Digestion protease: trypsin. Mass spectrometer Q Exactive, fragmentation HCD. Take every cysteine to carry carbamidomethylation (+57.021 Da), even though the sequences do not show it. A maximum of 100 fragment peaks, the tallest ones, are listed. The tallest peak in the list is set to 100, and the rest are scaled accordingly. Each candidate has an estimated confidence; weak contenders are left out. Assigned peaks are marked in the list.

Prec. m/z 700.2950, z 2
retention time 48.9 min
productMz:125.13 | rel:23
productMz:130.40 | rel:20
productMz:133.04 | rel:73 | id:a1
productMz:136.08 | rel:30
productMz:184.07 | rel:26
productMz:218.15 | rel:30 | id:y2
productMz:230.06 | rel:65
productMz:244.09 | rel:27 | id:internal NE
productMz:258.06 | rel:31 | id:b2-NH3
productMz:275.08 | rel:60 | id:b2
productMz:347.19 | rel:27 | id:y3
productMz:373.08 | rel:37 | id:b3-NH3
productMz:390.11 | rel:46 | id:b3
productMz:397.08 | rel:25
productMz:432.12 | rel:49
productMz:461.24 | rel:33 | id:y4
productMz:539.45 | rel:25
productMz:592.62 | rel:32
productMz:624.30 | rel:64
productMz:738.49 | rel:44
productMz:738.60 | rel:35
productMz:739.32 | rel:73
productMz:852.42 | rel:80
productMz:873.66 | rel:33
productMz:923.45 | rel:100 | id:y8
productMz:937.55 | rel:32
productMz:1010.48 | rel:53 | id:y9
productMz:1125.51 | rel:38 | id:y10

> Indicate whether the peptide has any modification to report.
No, none to report.

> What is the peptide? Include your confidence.
CNDSSLDFNEAK [0.99]

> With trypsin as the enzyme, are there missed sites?
No, none.